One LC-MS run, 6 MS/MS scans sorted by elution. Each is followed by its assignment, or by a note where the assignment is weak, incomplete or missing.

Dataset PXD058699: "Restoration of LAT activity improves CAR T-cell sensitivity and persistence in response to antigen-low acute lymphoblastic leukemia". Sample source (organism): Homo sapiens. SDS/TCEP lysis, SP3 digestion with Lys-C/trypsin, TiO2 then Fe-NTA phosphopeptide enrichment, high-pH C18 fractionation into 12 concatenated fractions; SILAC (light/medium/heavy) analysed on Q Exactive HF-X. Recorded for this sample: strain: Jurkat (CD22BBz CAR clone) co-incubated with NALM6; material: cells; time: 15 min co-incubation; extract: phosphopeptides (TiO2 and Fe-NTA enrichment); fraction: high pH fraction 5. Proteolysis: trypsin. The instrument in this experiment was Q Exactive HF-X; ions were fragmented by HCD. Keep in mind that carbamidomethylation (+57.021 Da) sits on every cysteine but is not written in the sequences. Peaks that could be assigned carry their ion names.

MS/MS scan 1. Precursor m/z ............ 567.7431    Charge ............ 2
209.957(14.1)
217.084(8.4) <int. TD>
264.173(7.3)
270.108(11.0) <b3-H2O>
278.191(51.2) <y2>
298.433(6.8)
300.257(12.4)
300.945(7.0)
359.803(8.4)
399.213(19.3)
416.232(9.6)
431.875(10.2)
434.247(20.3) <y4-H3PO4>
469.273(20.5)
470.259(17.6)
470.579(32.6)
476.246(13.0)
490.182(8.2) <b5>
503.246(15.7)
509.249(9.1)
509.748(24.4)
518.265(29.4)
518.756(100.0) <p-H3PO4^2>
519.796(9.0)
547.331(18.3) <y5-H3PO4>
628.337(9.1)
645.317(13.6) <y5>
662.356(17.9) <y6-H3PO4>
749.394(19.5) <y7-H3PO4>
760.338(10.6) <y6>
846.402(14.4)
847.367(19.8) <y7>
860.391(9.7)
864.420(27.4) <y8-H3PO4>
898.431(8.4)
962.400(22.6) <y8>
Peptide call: ATDSDLSS(+79.97)PR(+6.02) (highly likely)
Formula: C35[13C]6H70N13O22P
Calculated mass: 1133.4697 Da
Matched intensity: 53%
Bonds covered: 5 of 9
Precursor neutral mass: 1133.472 Da
Residues whose order the peaks leave open: A1-T2, L6-S8, P9-R10

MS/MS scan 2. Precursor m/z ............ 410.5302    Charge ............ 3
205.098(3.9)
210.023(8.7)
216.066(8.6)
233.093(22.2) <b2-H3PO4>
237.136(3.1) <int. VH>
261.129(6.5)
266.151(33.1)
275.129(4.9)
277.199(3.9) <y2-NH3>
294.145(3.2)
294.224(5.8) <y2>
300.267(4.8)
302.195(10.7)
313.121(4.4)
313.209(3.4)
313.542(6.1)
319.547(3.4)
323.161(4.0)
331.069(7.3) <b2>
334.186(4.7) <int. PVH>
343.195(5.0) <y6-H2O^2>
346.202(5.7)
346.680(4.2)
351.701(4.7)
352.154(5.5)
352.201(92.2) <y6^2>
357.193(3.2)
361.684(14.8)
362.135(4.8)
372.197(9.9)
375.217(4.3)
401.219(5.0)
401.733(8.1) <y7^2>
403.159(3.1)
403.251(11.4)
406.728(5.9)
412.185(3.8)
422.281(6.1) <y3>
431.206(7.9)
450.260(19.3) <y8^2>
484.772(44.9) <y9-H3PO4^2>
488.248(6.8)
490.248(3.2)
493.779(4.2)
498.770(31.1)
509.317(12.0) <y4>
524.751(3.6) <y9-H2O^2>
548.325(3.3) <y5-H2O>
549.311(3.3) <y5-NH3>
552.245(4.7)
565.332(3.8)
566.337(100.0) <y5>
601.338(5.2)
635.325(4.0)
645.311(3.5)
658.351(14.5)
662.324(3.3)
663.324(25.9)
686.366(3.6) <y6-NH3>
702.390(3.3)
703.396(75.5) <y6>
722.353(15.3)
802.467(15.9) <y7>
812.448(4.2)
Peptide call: YS(+79.97)PVHGSQLR(+6.02) (almost certain)
Formula: C44[13C]6H79N16O18P
Calculated mass: 1228.5697 Da
Matched intensity: 57%
Bonds covered: 7 of 9
Precursor neutral mass: 1228.569 Da
Residues whose order the peaks leave open: Y1-S2, L9-R10

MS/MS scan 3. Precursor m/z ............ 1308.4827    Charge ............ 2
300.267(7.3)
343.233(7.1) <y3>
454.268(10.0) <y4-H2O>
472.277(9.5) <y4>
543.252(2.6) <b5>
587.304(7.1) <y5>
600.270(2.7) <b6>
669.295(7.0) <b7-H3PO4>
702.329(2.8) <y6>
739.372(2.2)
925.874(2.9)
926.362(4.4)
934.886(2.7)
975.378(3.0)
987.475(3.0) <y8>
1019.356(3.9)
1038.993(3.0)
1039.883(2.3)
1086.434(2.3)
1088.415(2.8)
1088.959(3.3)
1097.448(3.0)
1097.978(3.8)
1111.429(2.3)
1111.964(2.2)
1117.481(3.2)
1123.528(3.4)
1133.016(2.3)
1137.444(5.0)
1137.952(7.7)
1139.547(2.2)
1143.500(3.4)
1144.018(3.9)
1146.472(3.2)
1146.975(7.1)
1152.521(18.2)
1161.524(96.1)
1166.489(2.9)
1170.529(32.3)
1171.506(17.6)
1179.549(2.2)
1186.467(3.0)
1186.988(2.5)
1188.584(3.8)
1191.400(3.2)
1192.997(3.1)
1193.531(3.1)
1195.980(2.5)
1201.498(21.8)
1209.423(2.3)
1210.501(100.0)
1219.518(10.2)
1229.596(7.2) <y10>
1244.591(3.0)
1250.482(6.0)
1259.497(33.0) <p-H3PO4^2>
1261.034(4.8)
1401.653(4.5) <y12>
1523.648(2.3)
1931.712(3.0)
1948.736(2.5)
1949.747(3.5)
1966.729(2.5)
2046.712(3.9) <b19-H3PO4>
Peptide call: GEAERGS(+79.97)GGS(+79.97)S(+79.97)GDELREDDEPVK (highly likely)
Formula: C93H153N30O52P3
Calculated mass: 2614.9463 Da
Matched intensity: 18%
Bonds covered: 9 of 22
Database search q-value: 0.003
Precursor neutral mass: 2614.951 Da
Residues whose order the peaks leave open: G1-R5, S7-S11, G12-D13, E14-L15, R16-E17, P21-K23

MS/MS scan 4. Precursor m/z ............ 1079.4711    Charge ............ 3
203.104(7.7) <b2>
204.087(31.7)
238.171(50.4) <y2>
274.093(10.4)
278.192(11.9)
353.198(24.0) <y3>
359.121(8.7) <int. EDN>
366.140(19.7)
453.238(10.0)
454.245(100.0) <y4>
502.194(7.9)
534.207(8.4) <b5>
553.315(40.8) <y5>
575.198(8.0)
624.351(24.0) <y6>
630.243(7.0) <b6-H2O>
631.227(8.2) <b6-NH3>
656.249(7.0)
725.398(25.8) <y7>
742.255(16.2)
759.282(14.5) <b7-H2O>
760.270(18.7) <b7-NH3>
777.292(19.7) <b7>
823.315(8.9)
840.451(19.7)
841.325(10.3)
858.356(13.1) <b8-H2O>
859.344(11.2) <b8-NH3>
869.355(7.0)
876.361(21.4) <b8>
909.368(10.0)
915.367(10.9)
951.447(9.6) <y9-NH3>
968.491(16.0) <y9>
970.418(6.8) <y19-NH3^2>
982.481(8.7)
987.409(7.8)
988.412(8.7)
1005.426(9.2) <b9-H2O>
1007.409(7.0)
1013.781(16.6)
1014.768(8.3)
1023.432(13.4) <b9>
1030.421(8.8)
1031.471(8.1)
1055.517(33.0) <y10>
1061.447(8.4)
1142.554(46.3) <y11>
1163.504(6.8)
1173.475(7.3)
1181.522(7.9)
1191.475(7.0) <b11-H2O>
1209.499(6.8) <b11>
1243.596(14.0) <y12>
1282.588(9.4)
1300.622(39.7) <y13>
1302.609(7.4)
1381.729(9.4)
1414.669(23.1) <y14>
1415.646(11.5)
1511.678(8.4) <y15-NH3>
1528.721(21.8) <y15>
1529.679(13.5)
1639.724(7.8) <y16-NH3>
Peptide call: TTSEDNEVFGEADANQNNGTSSQDTAVTDSK(+4.03) (almost certain)
Formula: C127H194[2H]4N38O61
Calculated mass: 3235.3811 Da
Matched intensity: 66%
Bonds covered: 19 of 30
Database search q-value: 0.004
Precursor neutral mass: 3235.391 Da
Residues whose order the peaks leave open: S3-D5, N6-E7, G10-E11, A12-Q16, Q23-D24, S30-K31

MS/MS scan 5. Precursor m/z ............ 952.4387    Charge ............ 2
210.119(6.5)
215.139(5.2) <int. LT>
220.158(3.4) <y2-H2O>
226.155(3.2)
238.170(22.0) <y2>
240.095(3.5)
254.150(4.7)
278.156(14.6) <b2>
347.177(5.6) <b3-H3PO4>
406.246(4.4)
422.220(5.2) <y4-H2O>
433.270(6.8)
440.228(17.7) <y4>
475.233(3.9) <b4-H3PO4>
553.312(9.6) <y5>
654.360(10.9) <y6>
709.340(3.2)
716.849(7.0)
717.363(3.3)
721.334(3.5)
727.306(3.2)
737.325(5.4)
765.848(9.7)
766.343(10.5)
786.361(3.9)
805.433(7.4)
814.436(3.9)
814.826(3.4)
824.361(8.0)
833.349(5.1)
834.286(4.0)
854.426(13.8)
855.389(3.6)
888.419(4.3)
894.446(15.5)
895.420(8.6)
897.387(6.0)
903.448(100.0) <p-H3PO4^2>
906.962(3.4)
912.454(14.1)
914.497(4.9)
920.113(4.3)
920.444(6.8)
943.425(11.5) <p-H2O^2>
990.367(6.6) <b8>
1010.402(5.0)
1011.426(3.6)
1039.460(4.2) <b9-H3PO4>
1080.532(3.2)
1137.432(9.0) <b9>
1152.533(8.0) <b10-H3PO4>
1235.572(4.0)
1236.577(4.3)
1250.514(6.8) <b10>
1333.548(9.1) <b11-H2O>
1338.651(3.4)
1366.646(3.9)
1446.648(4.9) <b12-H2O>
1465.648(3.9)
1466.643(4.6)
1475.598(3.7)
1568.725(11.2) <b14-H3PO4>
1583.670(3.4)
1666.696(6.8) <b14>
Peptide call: R(+6.02)DS(+79.97)QSSNEFLTISDSK(+4.03) (more likely than not); else R(+6.02)DSQS(+79.97)SNEFLTISDSK(+4.03) (less likely); else R(+6.02)DSQSS(+79.97)NEFLTISDSK(+4.03) (less likely)
Precursor neutral mass: 1902.863 Da

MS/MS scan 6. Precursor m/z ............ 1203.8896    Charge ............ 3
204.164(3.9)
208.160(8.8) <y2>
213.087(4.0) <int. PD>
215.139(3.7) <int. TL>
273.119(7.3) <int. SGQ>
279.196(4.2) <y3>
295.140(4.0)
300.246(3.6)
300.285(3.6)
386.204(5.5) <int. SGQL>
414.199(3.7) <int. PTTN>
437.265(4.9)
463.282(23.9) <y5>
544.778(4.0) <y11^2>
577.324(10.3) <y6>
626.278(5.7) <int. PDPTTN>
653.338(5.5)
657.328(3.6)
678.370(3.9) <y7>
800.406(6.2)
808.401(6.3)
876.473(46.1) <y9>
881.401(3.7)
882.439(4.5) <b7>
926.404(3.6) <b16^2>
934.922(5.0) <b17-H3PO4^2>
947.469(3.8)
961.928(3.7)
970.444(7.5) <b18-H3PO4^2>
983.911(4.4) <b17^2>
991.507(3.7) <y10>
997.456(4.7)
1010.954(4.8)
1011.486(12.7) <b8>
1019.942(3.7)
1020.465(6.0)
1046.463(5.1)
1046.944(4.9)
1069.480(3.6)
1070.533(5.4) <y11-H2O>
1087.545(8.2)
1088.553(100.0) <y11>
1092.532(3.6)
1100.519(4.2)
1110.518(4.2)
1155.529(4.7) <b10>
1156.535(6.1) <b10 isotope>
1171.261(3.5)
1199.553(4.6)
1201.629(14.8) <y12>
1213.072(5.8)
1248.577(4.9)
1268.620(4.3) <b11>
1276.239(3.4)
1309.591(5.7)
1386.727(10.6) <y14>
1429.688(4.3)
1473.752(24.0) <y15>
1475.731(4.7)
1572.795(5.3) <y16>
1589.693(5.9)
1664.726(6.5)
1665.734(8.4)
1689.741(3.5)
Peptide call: YTLENK(+4.03)EEGSLS(+79.97)DTEADAVSGQLPDPTTNPSAGK(+4.03) (about even); else YTLENK(+4.03)EEGSLSDT(+79.97)EADAVSGQLPDPTTNPSAGK(+4.03) (about even)
Precursor neutral mass: 3608.647 Da